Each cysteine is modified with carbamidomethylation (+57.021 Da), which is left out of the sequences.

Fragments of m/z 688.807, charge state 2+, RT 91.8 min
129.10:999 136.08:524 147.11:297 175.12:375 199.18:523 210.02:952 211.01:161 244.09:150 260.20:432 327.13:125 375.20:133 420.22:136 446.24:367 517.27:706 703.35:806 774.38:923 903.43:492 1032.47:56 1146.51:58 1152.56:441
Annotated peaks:
175.12  y1 +R
375.20  y3 +AE
446.24  y4 +A
517.27  y5 +A
703.35  y6 +W
774.38  y7 +A
903.43  y8 +E
1032.47  y9 +E
1146.51  y10 +N
327.13  b3-18
244.09  NE internal
Candidate: ETNEEAWAAAER (confidence 0.99)
Mods: none | Molecular formula: C57H85N17O23 | From protein: Alkanesulfonate monooxygenase (ssuD, Q88R95) | Organism: Pseudomonas putida | Precursor neutral mass: 1375.599 Da | Residues whose order the peaks leave open: E1-T2, A10-E11

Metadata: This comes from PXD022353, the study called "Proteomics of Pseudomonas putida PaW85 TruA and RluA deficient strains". Taxon: Pseudomonas putida KT2440. Experimental condition: strain: PaW85 (KT2440 isogenic); material: whole cells; genotype: truA deletion; medium: M9 glucose + casamino acids; time: mid-log phase. Digestion: trypsin. Acquisition was done on LTQ Orbitrap XL.